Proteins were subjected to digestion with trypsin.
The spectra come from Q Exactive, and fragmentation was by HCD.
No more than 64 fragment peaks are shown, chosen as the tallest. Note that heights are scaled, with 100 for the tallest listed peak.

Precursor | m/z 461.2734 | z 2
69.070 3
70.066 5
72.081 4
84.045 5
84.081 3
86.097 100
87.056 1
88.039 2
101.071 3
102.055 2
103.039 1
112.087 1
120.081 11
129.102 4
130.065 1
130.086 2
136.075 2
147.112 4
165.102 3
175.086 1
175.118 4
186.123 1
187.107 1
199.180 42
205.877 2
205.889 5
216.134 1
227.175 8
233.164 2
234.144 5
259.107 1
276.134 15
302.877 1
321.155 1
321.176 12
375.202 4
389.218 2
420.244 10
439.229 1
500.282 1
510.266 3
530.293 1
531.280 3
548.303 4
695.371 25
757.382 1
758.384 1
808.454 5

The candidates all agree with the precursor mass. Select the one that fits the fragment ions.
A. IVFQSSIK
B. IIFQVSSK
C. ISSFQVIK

The peptide is IIFQVSSK (B). Matched b and y ions per candidate: 2 for A, 8 for B and 2 for C.

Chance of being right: 0.99
Annotated peaks: 72.081 -> immonium V; 84.045 -> immonium Q-NH3; 84.081 -> immonium K-NH3; 86.097 -> immonium L/I; 101.071 -> immonium Q; 120.081 -> immonium F; 129.102 -> y1-H2O+; 130.086 -> y1-NH3+; 147.112 -> y1+; 187.107 -> int(VS); 199.180 -> a2+; 216.134 -> y2-H2O+; 227.175 -> b2+; 234.144 -> y2+; 276.134 -> int(FQ); 321.176 -> y3+; 375.202 -> int(FQV); 389.218 -> int(IFQ); 420.244 -> y4+; 530.293 -> y5-H2O+; 531.280 -> y5-NH3+; 548.303 -> y5+; 695.371 -> y6+; 808.454 -> y7+
Probably co-isolated: TRLEQEIATYR/3 at m/z 460.58, with 175.118 -> y1+; 439.229 -> y3+; 500.282 -> b4+; 510.266 -> y4+; 757.382 -> b6+